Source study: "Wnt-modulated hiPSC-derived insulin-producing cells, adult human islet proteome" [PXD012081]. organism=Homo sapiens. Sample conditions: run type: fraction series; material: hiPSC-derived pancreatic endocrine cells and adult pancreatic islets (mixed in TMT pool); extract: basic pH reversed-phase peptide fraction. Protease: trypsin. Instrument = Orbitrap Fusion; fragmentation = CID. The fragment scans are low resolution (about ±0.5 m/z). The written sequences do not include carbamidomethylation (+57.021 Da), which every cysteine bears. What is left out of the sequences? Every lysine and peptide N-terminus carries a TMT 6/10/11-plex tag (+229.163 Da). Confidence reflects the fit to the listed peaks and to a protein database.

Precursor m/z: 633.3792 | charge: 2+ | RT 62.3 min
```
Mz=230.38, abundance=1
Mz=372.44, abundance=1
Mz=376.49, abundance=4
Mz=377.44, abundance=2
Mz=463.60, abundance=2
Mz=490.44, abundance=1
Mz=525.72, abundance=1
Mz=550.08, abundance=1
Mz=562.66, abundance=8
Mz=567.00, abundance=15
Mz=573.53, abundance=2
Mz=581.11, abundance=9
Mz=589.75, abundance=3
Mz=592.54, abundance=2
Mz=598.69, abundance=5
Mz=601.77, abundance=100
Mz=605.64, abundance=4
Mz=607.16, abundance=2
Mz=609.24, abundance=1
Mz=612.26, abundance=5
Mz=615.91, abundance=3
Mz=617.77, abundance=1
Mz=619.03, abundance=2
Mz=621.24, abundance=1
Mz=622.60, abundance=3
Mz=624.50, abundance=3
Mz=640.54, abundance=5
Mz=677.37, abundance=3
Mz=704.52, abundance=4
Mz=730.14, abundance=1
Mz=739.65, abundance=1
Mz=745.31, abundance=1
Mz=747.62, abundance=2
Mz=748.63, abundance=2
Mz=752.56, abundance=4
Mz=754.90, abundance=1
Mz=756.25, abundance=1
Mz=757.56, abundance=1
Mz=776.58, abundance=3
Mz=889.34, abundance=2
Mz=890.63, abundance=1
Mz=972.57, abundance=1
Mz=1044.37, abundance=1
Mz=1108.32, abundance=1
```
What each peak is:
376.49	y(1) +K
463.60	y(2) +S
562.66	y(3) +V
776.58	y(5) +VD
589.75	b(3) +M[Oxidation]IV
704.52	b(4) +D
624.50	p-H2O^2+
Best hit: M[Oxidation]IVDVSK
Certainty: 90%
Chemical formula: C50[13C]8H102N10[15N]2O16S
Precursor mass error: -2.2 ppm
Cleavages seen: 5 of 6
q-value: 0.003
Protein match: Disco-interacting protein 2 homolog B (DIP2B, Q9P265)
Location: 1093-1099
Species: Homo sapiens